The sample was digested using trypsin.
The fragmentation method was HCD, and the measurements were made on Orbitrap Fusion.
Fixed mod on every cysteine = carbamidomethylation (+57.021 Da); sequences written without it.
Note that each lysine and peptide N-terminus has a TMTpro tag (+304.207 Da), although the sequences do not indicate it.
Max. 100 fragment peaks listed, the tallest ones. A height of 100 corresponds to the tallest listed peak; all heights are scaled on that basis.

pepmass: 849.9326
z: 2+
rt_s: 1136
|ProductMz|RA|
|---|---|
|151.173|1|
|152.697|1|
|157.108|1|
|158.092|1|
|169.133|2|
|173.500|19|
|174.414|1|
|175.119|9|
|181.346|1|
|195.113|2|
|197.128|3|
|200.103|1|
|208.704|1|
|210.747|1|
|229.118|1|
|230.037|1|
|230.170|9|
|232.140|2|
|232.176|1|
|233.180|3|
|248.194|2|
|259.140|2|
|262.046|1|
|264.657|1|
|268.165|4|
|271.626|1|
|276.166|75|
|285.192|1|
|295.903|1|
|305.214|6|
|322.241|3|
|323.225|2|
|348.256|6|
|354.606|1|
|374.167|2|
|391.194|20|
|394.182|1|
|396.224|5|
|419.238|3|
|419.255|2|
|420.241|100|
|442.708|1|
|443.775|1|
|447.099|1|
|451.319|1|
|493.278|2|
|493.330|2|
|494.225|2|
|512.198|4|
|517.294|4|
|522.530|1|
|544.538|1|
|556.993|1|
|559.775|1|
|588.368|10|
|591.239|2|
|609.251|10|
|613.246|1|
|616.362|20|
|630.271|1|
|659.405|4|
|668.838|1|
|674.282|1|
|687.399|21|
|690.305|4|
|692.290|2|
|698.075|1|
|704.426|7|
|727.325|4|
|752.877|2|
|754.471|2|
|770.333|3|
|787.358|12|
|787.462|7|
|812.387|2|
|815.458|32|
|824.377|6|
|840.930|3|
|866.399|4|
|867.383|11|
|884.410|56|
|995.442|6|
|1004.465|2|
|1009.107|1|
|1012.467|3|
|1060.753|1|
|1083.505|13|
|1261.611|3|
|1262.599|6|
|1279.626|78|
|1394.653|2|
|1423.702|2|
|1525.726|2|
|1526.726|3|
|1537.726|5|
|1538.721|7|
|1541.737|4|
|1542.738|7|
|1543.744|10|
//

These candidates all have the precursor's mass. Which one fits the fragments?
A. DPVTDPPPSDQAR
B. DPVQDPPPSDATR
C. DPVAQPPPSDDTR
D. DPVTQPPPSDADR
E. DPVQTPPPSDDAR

It is C, DPVAQPPPSDDTR. b and y ions matched in the spectrum: 6 for A, 8 for B, 17 for C, 6 for D and 6 for E.

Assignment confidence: 99%
Interpreted peaks: 175.119 y1, 276.166 y2, 391.194 y3, 690.305 y6, 787.358 y7, 394.182 y7++, 884.410 y8, 442.708 y8++, 1012.467 y9, 1083.505 y10, 1279.626 y12, 420.241 b1, 517.294 b2, 616.362 b3, 687.399 b4, 815.458 b5, 1423.702 b11, 157.108 y1-H2O, 158.092 y1-NH3, 259.140 y2-NH3, 374.167 y3-NH3, 770.333 y7-NH3, 866.399 y8-H2O, 867.383 y8-NH3, 995.442 y9-NH3, 1261.611 y12-H2O, 1262.599 y12-NH3, 588.368 a3, 659.405 a4, 787.462 a5, 840.930 parent-H2O++, 169.133 int. PV-CO, 195.113 int. PP, 197.128 int. PV, 200.103 int. AQ, 268.165 int. PVA, 396.224 int. PVAQ, 493.278 int. PVAQP, 494.225 int. PPPSD, 512.198 int. PPSDD, 609.251 int. PPPSDD, 613.246 int. PPSDDT, 305.214 tag ion